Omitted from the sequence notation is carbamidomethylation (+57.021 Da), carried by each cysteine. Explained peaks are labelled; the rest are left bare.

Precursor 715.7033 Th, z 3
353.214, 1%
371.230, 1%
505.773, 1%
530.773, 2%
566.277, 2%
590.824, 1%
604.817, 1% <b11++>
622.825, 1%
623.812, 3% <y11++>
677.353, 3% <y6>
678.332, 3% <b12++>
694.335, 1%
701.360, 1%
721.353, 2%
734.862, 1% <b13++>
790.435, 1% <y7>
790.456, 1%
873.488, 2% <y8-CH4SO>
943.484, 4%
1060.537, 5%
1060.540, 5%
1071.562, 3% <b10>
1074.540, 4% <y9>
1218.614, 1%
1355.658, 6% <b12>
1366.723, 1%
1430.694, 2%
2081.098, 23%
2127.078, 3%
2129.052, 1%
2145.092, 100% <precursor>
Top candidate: GFNRPLVDTAHM(ox)LQSISSR
How sure: fairly high
Also possible: none in contention
Molecular formula: C91H149N29O29S
Precursor mass error: +3.9 ppm
Share of listed intensity explained: 67%
Backbone bonds with an ion: 5 of 18
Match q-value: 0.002
Observed mass: 2144.088 Da

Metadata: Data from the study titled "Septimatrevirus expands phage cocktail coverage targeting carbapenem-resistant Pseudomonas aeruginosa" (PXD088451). Proteolysis: trypsin. Acquisition was done on timsTOF HT.